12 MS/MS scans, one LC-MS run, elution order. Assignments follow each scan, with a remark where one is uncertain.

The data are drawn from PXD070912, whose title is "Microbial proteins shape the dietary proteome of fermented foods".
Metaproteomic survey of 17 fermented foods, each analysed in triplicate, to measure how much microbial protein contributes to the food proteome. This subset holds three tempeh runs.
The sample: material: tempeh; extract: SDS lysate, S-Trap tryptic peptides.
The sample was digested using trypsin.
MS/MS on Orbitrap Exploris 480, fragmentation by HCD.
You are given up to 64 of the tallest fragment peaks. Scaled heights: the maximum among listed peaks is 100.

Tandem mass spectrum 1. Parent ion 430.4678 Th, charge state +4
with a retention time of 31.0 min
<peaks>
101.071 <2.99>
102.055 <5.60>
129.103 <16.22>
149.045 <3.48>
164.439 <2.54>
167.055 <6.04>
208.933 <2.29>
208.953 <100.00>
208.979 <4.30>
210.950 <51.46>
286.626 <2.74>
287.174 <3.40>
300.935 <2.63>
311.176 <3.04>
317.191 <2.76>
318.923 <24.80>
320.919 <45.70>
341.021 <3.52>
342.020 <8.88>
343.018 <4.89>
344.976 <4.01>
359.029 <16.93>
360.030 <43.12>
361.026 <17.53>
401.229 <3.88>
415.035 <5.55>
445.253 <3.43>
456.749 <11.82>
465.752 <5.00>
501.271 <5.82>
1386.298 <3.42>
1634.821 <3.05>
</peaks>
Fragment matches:
  317.191 y3
  445.253 y4
  287.174 y5 2+
  401.229 y7 2+
  465.752 y8 2+
  501.271 y9 2+
  456.749 y8-H2O 2+
  311.176 b3-H2O
  286.626 b5-H2O 2+
  102.055 a1
  101.071 imm. Q
Candidate peptides:
- EAKM(ox)NQAELDKQAAR, 0.90

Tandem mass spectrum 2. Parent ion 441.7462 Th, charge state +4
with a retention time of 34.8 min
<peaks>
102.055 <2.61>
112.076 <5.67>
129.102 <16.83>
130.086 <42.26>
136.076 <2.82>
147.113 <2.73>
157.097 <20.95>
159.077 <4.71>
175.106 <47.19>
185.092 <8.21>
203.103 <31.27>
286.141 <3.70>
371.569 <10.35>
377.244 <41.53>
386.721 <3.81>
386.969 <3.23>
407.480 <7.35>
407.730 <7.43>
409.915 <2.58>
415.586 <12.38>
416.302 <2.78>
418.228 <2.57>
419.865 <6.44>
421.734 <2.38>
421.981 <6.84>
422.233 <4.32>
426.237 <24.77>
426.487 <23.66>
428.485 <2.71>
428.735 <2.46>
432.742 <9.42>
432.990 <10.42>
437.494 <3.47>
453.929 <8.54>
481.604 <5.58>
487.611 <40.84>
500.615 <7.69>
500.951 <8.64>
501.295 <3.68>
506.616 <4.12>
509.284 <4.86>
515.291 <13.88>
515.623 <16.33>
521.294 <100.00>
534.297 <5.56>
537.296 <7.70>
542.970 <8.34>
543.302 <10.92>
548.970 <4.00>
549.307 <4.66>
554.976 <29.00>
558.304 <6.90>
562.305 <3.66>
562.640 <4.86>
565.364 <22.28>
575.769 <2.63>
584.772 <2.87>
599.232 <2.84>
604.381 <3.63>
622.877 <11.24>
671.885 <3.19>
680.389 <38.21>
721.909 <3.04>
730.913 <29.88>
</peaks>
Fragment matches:
  416.302 y3
  604.381 y5
  565.364 y9 2+
  377.244 y9 3+
  622.877 y10 2+
  415.586 y10 3+
  680.389 y11 2+
  453.929 y11 3+
  730.913 y12 2+
  487.611 y12 3+
  521.294 y13 3+
  554.976 y14 3+
  203.103 b2
  721.909 y12-H2O 2+
  185.092 b2-H2O
  286.141 b3-H2O
  175.106 a2
  437.494 precursor-NH3 4+
Candidate peptides:
- TTTTDDKRLQSTLKR, 0.99

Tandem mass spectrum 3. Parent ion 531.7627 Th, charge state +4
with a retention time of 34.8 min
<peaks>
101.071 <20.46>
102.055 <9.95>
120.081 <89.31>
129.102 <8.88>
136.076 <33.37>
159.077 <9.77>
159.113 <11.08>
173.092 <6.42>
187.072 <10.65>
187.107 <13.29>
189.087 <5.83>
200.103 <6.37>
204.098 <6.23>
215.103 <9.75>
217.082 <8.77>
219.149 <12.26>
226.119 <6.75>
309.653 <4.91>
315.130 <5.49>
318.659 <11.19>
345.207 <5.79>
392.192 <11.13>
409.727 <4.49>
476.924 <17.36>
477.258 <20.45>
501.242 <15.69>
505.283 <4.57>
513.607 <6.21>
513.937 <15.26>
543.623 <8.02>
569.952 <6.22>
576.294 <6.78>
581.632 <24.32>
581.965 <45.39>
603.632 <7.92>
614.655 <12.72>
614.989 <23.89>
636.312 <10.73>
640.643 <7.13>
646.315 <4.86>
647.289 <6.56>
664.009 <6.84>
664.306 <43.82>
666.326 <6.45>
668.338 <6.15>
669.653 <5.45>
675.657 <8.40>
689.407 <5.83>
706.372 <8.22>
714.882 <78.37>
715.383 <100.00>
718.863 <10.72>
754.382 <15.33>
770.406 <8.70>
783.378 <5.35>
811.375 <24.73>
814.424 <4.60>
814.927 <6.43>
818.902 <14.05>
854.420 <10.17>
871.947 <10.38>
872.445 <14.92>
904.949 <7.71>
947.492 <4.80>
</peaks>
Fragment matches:
  668.338 y12 2+
  718.863 y13 2+
  754.382 y14 2+
  818.902 y15 2+
  854.420 y16 2+
  569.952 y16 3+
  904.949 y17 2+
  603.632 y17 3+
  675.657 y19 3+
  187.107 b2
  159.113 a2
  102.055 imm. E
Candidate peptides:
- VSETAEATANKAAEM(ox)KEATR, 0.90

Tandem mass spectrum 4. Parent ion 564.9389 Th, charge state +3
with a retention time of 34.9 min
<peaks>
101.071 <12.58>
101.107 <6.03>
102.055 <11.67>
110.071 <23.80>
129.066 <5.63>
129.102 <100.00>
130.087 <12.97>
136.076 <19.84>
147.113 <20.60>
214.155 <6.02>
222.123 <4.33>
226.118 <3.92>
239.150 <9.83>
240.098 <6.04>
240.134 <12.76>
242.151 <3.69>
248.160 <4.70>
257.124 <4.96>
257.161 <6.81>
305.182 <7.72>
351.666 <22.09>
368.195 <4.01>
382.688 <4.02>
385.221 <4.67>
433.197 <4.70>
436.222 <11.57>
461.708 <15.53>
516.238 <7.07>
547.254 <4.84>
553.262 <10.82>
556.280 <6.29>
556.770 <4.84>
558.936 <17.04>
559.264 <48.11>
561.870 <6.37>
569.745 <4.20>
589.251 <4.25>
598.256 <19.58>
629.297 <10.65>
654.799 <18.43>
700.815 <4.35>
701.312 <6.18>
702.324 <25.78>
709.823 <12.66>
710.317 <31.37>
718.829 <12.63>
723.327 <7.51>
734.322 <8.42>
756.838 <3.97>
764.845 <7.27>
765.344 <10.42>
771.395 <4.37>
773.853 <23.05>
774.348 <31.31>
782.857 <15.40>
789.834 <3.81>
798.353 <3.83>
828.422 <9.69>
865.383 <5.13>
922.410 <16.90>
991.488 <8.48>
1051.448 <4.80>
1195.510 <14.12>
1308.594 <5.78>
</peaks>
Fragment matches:
  147.113 y1
  248.160 y2
  305.182 y3
  436.222 y4
  702.324 y6
  351.666 y6 2+
  865.383 y7
  433.197 y7 2+
  922.410 y8
  461.708 y8 2+
  1051.448 y9
  569.745 y10 2+
  1195.510 y11
  598.256 y11 2+
  1308.594 y12
  654.799 y12 2+
  718.829 y13 2+
  782.857 y14 2+
  257.161 b2
  385.221 b3
  771.395 b7
  828.422 b8
  991.488 b9
  629.297 b11 2+
  723.327 b13 2+
  773.853 b14 2+
  129.102 y1-H2O
  130.087 y1-NH3
  547.254 y5-H2O
  589.251 y11-H2O 2+
  709.823 y13-H2O 2+
  710.317 y13-NH3 2+
  774.348 y14-NH3 2+
  239.150 b2-H2O
  240.134 b2-NH3
  368.195 b3-NH3
  764.845 b14-H2O 2+
  765.344 b14-NH3 2+
  101.107 a1
  558.936 precursor-H2O 3+
  559.264 precursor-NH3 3+
  214.155 QL-CO internal
  242.151 QL internal
  257.124 QQ internal
  101.071 imm. Q
  102.055 imm. E
  110.071 imm. H
  136.076 imm. Y
Candidate peptides:
- KQQLGSEGYHEMGTK, 0.99

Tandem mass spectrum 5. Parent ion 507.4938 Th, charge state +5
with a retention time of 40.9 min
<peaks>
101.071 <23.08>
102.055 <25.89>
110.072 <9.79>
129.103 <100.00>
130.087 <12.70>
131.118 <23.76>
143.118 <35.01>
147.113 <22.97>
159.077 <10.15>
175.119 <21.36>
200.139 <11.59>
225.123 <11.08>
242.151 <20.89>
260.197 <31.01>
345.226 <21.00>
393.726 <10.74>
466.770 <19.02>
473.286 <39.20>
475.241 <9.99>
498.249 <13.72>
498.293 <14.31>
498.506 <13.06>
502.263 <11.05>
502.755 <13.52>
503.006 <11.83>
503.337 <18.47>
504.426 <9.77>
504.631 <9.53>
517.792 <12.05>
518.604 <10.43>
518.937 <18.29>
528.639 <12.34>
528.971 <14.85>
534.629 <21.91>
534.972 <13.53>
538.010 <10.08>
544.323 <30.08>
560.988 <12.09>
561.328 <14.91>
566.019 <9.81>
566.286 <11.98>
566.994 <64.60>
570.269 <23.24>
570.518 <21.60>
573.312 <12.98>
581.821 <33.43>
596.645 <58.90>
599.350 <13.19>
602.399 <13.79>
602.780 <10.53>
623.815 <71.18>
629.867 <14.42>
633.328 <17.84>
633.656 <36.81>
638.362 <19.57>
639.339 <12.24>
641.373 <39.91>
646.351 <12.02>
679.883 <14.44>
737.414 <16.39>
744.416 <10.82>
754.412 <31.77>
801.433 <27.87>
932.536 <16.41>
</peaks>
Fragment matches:
  175.119 y1
  345.226 y3
  473.286 y4
  544.323 y5
  641.373 y6
  932.536 y9
  466.770 y9 2+
  629.867 y12 2+
  200.139 b2
  517.792 b10 2+
  581.821 b11 2+
  638.362 b12 2+
  737.414 b14 2+
  566.994 b16 3+
  599.350 b17 3+
  573.312 b11-NH3 2+
  101.071 imm. Q
Candidate peptides:
- KAPAQQNKPAQLPTKPPPPAQAVR, 0.99

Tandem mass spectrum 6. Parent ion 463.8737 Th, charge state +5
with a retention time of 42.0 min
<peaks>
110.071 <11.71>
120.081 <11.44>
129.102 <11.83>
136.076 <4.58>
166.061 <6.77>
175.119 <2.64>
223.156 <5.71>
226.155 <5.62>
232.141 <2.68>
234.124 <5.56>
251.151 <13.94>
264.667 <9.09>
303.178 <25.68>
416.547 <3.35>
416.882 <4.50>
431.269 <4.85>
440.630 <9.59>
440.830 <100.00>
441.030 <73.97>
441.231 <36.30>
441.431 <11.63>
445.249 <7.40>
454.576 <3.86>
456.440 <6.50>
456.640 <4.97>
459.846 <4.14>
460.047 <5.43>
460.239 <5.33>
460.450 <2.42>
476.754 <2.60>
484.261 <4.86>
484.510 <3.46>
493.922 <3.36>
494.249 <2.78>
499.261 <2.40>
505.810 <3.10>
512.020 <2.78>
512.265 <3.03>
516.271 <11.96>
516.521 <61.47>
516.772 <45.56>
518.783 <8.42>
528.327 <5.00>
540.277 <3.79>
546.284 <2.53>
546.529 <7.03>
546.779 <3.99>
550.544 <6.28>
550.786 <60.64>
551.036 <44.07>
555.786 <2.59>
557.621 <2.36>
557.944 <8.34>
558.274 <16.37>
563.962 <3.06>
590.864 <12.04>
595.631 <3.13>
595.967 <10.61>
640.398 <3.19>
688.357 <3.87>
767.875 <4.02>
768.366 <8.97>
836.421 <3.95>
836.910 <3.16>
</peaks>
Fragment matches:
  505.810 y9 2+
  590.864 y11 2+
  640.398 y12 2+
  445.249 b9 2+
  518.783 b10 2+
  129.102 y1-H2O
  110.071 imm. H
  120.081 imm. F
Candidate peptides:
- APKHPSTGLFVGLNKGHVVTKK, 0.60
- other, 0.40

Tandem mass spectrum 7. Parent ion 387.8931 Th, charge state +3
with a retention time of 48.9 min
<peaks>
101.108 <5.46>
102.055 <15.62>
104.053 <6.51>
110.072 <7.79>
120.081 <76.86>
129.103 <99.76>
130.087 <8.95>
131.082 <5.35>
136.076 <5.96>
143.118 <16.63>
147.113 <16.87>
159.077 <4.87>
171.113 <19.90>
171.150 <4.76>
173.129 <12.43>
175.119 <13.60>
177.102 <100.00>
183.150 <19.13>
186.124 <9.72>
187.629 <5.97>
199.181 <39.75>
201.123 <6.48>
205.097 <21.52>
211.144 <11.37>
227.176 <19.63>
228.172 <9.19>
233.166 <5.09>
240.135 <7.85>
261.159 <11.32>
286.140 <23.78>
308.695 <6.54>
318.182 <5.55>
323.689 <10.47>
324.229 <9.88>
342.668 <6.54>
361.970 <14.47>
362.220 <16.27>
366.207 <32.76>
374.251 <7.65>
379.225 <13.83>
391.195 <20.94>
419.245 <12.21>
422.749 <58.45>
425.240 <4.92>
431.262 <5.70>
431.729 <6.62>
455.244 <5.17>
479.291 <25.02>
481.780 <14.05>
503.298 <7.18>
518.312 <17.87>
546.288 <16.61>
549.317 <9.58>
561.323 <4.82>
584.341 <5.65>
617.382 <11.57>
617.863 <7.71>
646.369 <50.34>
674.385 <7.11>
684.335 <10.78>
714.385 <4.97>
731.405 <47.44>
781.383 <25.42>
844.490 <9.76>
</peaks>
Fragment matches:
  147.113 y1
  261.159 y2
  131.082 y2 2+
  546.288 y5
  674.385 y6
  844.490 y8
  422.749 y8 2+
  479.291 y9 2+
  205.097 b2
  318.182 b3
  431.262 b4
  308.695 b6 2+
  731.405 b7
  366.207 b7 2+
  129.103 y1-H2O
  130.087 y1-NH3
  714.385 b7-NH3
  177.102 a2
  143.118 LG-CO internal
  171.113 LG internal
  186.124 GK internal
  199.181 IL-CO internal
  227.176 IL internal
  286.140 DAV internal
  101.108 imm. K
  120.081 imm. F
Candidate peptides:
- GFILGKDAVNK, 0.99

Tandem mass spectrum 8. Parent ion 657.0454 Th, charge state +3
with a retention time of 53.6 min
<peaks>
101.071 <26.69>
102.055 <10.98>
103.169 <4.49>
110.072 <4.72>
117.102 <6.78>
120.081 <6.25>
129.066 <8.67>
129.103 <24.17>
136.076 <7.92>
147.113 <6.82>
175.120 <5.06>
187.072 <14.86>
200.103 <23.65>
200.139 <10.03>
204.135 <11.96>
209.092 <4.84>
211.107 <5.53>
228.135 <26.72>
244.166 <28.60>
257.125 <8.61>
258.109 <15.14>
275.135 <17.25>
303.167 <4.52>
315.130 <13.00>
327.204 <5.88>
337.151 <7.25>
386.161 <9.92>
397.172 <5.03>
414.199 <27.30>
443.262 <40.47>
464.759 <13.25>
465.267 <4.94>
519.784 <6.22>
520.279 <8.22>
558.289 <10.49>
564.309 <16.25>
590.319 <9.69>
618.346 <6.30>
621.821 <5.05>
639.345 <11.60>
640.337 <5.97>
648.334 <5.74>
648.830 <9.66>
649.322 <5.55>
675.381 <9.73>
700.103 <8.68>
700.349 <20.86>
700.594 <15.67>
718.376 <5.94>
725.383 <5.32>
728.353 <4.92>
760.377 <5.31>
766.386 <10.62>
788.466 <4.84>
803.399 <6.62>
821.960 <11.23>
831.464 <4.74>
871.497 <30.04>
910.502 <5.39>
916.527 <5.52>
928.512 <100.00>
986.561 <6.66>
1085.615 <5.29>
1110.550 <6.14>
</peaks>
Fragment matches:
  147.113 y1
  675.381 y6
  788.466 y7
  916.527 y8
  821.960 y14 2+
  871.497 y15 2+
  228.135 b2
  327.204 b3
  129.103 y1-H2O
  211.107 b2-NH3
  200.139 a2
  101.071 imm. Q
  102.055 imm. E
Candidate peptides:
- VQVEENKILQISGERVK, 0.90

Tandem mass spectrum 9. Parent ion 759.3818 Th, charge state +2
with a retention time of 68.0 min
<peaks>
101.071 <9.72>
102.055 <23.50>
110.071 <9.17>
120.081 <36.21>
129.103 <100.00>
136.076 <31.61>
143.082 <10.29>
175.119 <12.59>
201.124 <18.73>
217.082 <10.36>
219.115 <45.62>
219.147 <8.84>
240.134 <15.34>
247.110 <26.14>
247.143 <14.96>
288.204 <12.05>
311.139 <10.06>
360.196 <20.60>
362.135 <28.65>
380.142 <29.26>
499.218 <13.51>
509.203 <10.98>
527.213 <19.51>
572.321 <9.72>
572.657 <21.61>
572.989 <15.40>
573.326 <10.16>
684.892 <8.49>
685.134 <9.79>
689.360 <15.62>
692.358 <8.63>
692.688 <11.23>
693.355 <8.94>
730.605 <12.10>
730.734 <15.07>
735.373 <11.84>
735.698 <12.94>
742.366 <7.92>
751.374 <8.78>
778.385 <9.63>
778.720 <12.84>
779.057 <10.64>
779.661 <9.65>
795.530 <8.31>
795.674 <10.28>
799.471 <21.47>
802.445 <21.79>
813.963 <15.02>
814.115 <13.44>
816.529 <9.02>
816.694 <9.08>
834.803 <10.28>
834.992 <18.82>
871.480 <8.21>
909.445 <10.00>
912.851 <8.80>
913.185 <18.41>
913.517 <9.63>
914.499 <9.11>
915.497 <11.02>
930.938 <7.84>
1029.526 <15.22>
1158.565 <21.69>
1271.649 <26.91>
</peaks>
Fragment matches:
  799.471 y7
  914.499 y8
  1029.526 y9
  1158.565 y10
  1271.649 y11
  247.110 b2
  360.196 b3
  129.103 y1-H2O
  219.115 a2
  101.071 imm. Q
  102.055 imm. E
Candidate peptides:
- M(ox)VLEDDPNSLLQK, 0.90

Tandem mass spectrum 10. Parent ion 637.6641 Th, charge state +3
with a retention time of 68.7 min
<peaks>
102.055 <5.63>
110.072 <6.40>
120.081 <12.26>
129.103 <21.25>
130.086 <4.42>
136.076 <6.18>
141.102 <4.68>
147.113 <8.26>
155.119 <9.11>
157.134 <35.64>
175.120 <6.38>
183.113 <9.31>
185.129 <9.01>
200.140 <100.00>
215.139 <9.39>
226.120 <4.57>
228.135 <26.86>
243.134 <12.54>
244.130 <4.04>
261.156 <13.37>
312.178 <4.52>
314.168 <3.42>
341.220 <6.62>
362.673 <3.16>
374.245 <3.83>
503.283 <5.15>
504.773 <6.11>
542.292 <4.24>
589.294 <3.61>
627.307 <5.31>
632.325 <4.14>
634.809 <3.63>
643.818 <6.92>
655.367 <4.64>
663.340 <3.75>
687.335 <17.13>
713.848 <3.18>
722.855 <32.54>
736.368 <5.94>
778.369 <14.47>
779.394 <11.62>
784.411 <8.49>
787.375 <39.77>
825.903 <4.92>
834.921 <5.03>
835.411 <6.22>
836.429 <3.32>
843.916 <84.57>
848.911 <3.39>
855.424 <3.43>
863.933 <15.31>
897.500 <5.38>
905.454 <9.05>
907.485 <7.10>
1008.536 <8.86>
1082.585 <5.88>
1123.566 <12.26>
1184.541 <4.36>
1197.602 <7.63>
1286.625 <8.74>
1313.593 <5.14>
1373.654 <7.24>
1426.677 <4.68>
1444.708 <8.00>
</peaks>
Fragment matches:
  175.120 y1
  312.178 y2
  542.292 y4
  655.367 y5
  784.411 y6
  897.500 y7
  1082.585 y9
  1197.602 y10
  663.340 y11 2+
  835.411 y15 2+
  863.933 y16 2+
  185.129 b2
  1008.536 y8-NH3
  504.773 y8-NH3 2+
  855.424 y16-NH3 2+
  157.134 a2
  102.055 imm. E
  110.072 imm. H
Candidate peptides:
- AIGGSSLQDGQIELMVHR, 0.99
Probable second peptide in the scan: NILEASYDTKFEEINK, 3+, precursor 638.66. Ions: y1 147.113, b2 228.135, y2 261.156, b3 341.220, y4 503.283, y5 632.325, y6 779.394, y7 907.485, y9 1123.566, y10 1286.625, y11 1373.654, y12 1444.708

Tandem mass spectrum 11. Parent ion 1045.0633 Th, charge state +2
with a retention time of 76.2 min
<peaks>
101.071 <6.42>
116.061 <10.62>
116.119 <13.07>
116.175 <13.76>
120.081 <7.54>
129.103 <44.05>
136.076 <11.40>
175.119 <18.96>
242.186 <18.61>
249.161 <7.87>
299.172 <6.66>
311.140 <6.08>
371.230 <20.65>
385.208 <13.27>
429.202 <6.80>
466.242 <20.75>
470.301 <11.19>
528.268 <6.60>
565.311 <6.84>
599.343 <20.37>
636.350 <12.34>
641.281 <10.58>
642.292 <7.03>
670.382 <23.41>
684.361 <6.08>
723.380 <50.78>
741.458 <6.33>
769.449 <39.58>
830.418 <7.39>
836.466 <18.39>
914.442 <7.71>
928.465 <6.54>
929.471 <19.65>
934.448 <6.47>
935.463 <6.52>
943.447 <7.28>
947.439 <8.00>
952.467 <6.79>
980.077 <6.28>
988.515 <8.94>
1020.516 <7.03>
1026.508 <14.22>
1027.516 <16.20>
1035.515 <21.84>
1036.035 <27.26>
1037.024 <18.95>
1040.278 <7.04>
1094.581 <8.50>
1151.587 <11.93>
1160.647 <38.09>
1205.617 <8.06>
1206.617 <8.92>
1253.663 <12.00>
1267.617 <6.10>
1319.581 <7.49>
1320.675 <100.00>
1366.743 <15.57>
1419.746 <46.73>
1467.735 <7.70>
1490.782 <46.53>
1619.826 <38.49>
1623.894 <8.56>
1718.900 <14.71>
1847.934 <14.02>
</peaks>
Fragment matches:
  175.119 y1
  466.242 y3
  565.311 y4
  636.350 y5
  723.380 y6
  836.466 y7
  1160.647 y10
  1320.675 y11
  1419.746 y12
  1490.782 y13
  1619.826 y14
  1718.900 y15
  1847.934 y16
  988.515 y17 2+
  242.186 b2
  371.230 b3
  470.301 b4
  599.343 b5
  670.382 b6
  769.449 b7
  929.471 b8
  1253.663 b11
  1366.743 b12
  1623.894 b15
  741.458 a7
  429.202 EVEA internal
  101.071 imm. Q
  136.076 imm. Y
Candidate peptides:
- LKEVEAVC(cam)NPIISAVYQR, 0.98

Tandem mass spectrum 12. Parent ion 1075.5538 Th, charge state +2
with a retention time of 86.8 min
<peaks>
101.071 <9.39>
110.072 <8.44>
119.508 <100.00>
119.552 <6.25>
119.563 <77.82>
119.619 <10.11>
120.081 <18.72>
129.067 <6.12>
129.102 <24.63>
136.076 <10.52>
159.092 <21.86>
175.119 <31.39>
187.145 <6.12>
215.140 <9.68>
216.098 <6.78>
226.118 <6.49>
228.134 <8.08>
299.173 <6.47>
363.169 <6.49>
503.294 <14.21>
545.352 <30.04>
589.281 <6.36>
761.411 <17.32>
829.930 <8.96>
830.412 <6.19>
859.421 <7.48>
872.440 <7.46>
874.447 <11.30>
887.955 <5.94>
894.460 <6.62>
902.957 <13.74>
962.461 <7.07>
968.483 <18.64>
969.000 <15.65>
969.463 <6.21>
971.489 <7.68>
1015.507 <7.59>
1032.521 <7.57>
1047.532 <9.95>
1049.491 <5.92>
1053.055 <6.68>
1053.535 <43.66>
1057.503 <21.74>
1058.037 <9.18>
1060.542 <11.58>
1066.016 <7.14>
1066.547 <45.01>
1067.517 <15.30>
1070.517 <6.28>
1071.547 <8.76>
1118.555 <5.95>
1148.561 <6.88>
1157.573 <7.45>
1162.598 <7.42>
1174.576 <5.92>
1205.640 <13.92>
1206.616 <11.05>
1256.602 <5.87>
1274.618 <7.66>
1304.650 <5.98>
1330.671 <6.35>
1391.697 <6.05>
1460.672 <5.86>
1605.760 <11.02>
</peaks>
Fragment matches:
  175.119 y1
  545.352 y4
  761.411 y14 2+
  874.447 y16 2+
  902.957 y17 2+
  968.483 y18 2+
  215.140 b2
  971.489 b10
  1118.555 b11
  1605.760 b16
  859.421 y7-NH3
  1015.507 y9-NH3
  1162.598 y10-NH3
  1304.650 y12-NH3
  1391.697 y13-NH3
  894.460 y17-NH3 2+
  1157.573 b12-H2O
  187.145 a2
  1066.547 precursor-H2O 2+
  120.081 imm. F
Candidate peptides:
- TLMGPELSAAFGVSEDTLRR, 0.90